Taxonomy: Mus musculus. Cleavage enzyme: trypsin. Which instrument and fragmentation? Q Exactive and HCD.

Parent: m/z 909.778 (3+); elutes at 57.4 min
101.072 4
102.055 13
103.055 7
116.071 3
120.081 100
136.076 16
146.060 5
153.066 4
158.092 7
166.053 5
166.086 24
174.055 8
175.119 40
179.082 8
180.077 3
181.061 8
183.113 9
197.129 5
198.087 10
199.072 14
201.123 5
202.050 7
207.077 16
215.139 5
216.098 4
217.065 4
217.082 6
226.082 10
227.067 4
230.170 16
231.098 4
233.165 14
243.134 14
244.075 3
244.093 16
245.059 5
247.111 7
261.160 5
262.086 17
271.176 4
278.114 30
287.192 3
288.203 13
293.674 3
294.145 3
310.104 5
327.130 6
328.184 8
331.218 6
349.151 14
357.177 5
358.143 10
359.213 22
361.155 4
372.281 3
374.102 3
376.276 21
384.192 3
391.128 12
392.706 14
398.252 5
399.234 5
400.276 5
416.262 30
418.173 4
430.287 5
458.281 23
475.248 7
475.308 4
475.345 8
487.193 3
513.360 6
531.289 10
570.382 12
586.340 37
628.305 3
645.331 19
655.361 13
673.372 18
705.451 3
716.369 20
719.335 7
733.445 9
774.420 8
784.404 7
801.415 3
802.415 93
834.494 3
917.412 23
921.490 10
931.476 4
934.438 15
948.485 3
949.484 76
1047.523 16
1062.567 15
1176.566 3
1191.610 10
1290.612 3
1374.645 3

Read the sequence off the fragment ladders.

The precursor has m/z 909.778 and charge 3+, which gives a neutral mass of 2726.312 Da.

The y ladder begins at 19.018 (water plus a proton) and is read from the C-terminus:
y1 175.119: +156.101 = R
y2 288.203: +113.084 = L/I
y3 416.262: +128.059 = Q
y4 531.289: +115.027 = D
y5 645.331: +114.042 = N
y6 716.369: +71.038 = A
y ion 934.438: +218.069 = a gap consistent with A + M(+15.99), or M + S
y ion 1047.523: +113.085 = L/I
y ion 1176.566: +129.043 = E
y ion 1290.612: +114.046 = N
The last y ion falls 1436.71 short of MH+, which corresponds to a gap, not read here

b series, reading in from the N-terminus, initial value a proton (1.007):
b1 359.213: +358.206 = E with the terminal +229.16
b2 458.281: +99.068 = V
b3 586.340: +128.059 = Q
b4 673.372: +87.032 = S
b5 802.415: +129.043 = E
b6 949.484: +147.069 = F
b7 1062.567: +113.083 = L/I
b8 1191.610: +129.043 = E

Across the two ladders, b 1191.610 to the complement of y 1290.612: 246.10 = a gap consistent with M(+15.99) + V

These singly charged ions give only part of the sequence: [+229.1629]-EVQSEFLE[246.10]NEL[218.069]ANDQLR. Mass does not tell L from I, so L stands for either.

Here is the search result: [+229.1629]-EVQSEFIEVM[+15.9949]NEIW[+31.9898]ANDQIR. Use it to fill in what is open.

246.10: VM[+15.9949], 246.104 by calculation
218.069: W[+31.9898], 218.069 by calculation
Whole peptide: calculated 2726.306 Da, measured 2726.312.

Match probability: 90%
Annotated peaks: 101.07 -> immonium Q, 102.06 -> immonium E, 120.08 -> immonium F, 158.09 -> y1-NH3+, 175.12 -> y1+, 198.09 -> QS-H2O internal, 199.07 -> SE-H2O internal, 215.14 -> IE-CO internal, 216.10 -> QS internal, 217.08 -> SE internal, 226.08 -> NE-H2O internal, 230.17 -> cleaved tag, 233.17 -> FI-CO internal, 243.13 -> IE internal, 244.09 -> NE internal, 247.11 -> VM[+15.9949] internal, 261.16 -> FI internal, 262.09 -> M[+15.9949]N internal, 271.18 -> y2-NH3+, 288.20 -> y2+, 331.22 -> a1+, 357.18 -> NEI internal, 359.21 -> b1+, 361.16 -> VM[+15.9949]N internal, 391.13 -> M[+15.9949]NE internal, 398.25 -> y3-H2O+, 399.23 -> y3-NH3+, 416.26 -> y3+, 430.29 -> a2+, 458.28 -> b2+, 531.29 -> y4+, 586.34 -> b3+, 628.31 -> y5-NH3+, 645.33 -> y5+, 655.36 -> b4-H2O+, 673.37 -> b4+, 716.37 -> y6+, 774.42 -> a5+, 784.40 -> b5-H2O+, 802.42 -> b5+, 917.41 -> y7-NH3+, 921.49 -> a6+, 931.48 -> b6-H2O+, 934.44 -> y7+, 949.48 -> b6+, 1047.52 -> y8+, 1062.57 -> b7+, 1176.57 -> y9+, 1191.61 -> b8+, 1290.61 -> y10+